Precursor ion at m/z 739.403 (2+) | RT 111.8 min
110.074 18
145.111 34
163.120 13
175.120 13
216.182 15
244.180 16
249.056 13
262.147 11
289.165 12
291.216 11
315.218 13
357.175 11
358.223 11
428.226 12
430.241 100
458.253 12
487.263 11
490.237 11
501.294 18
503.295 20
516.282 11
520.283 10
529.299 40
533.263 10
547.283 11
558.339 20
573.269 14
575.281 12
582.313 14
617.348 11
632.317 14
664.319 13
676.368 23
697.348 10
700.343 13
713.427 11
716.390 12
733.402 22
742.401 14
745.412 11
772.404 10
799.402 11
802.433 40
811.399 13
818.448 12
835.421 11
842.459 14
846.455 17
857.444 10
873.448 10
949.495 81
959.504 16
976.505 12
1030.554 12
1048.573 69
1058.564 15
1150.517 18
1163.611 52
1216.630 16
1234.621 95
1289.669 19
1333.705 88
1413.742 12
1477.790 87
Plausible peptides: {"[+144.1021]-VADVFGLEQISR": "high"}
PTMs: an iTRAQ 4-plex tag on the N-terminus | Formula: C63[13C]3H108N17[15N]O20 | Bond coverage: 9 of 11 | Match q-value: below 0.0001 | Protein's organism: Acidithiobacillus ferrooxidans | Order not fixed by the main ion series: L7-E8, Q9-I10
Matched peaks:
| m/z | ion |
|---|---|
| 145.111 | whole tag |
| 175.120 | y1 |
| 216.182 | a1 |
| 244.180 | b1 |
| 262.147 | y2 |
| 315.218 | b2 |
| 430.241 | b3 |
| 503.295 | y4 |
| 516.282 | y9-17(2+) |
| 582.313 | y10(2+) |
| 676.368 | b5 |
| 733.402 | b6 |
| 745.412 | y6 |
| 802.433 | y7 |
| 949.495 | y8 |
| 1030.554 | y9-18 |
| 1048.573 | y9 |
| 1163.611 | y10 |
| 1216.630 | y11-18 |
| 1234.621 | y11 |

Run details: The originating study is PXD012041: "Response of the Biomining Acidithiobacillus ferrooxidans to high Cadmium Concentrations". The analysed material came from Acidithiobacillus ferrooxidans ATCC 53993. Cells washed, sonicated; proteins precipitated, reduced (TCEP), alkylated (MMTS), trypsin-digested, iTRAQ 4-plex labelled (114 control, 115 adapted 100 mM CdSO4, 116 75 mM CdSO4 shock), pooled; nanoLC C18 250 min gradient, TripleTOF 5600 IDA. Experimental condition: strain: ATCC 53993; material: cells; itraq mix: control (114), adapted to 100 mM CdSO4 (115), 60 min shock in 75 mM CdSO4 (116). Digestion was done with trypsin. Spectra from TripleTOF 5600.